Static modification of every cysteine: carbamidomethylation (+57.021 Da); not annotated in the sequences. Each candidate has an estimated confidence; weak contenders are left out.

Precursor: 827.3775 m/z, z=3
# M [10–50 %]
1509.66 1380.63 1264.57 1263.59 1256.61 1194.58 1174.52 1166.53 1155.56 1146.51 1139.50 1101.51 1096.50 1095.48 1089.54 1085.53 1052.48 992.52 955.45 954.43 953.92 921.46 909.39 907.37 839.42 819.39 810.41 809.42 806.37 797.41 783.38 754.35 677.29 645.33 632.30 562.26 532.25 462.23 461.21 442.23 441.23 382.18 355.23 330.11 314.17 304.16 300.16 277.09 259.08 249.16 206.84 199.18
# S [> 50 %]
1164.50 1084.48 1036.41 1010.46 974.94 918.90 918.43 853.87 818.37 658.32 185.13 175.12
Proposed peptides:
1) ALEM(ox)AIEAGAEDVKETEDEEER (almost certain)
Elemental formula: C100H162N26O45S; Calculated mass: 2479.0908 Da; Matched intensity: 43%; Cleavages seen: 15 of 21; Protein: Translational activator of cytochrome c oxidase 1 (TACO1, Q9BSH4); Location: 206-227; Organism: Homo sapiens; Observed mass: 2479.111 Da; Stretches of unproven order: A1-L2, G9-D12, T16-E17
Fragment matches:
175.12 → y1
304.16 → y2
562.26 → y4
677.29 → y5
907.37 → y7
1036.41 → y8
1164.50 → y9
1263.59 → y10
632.30 → y10²⁺
818.37 → y14²⁺
853.87 → y15²⁺
974.94 → y17²⁺
1010.46 → y18²⁺
185.13 → b2
314.17 → b3
461.21 → b4
532.25 → b5
645.33 → b6
1146.51 → y9-H2O
909.39 → y16-H2O²⁺
1139.50 → y20-H2O²⁺
955.45 → b10-H2O
1084.48 → b11-H2O

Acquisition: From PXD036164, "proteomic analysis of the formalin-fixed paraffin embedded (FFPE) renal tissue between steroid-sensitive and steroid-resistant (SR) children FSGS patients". This sample is of Homo sapiens origin. Sample conditions: material: kidney biopsy, formalin-fixed paraffin-embedded; clinical group: focal segmental glomerulosclerosis (children). Enzyme used for proteolysis: trypsin. Which instrument and fragmentation? Q Exactive HF and HCD.